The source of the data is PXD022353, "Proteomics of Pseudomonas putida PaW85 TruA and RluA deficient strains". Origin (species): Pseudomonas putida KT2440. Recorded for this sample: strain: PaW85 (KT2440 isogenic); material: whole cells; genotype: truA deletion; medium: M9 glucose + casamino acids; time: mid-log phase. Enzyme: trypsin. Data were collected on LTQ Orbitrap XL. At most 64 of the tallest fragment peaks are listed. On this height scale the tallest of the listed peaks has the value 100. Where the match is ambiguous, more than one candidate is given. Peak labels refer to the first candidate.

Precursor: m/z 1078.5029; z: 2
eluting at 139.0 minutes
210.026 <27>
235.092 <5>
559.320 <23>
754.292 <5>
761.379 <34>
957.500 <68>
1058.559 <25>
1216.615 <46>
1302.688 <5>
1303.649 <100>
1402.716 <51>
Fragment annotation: {"y5": 559.320, "y7": 761.379, "y9": 957.500, "y12": 1216.615, "y13": 1303.649, "y14": 1402.716, "b6": 754.292, "a2": 235.092}
Candidates: {"MMTENFVSGTTPVSDNANLK": "90%"}
Modifications: none
Elemental formula: C90H146N24O33S2
Theoretical neutral mass: 2154.9926 Da
Matched intensity: 85%
Bonds covered: 6 of 19
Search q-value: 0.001
Species: Pseudomonas putida
Peptide ends: one end was not made by the enzyme
Order not shown by the fragments: M1-F6, G9-T11, P12-V13, S14-D15, N16-K20